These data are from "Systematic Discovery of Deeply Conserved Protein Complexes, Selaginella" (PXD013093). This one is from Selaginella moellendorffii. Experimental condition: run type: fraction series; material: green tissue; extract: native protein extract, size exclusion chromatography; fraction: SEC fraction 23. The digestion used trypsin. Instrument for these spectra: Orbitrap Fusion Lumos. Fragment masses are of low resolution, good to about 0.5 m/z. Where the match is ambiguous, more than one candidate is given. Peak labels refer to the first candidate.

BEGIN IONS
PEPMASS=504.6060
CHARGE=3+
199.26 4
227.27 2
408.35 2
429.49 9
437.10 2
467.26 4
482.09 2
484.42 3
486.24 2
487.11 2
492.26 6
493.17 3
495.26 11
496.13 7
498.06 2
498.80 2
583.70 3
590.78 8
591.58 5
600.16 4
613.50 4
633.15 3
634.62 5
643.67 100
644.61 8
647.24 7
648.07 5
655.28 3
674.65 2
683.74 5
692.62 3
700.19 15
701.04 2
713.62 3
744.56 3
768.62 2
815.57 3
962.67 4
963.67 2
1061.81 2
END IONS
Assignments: a2 (199.26); b2 (227.27); y11^3 (429.49); y8^2 (482.09); y4 (484.42); b10^2 (583.70); y10^2 (600.16); y5 (613.50); b11^2 (633.15); y11^2 (643.67); b12^2 (683.74); y12^2 (700.19); y6 (744.56); b7 (768.62); y7 (815.57); y8 (962.67); y8 isotope (963.67); y9 (1061.81)
Top hit: LISHVFAMEHVTK (prob. 0.99)
Precursor error: -0.3 ppm; Bonds covered: 12 of 12; Neutral mass: 1510.796 Da; Stretches of unproven order: none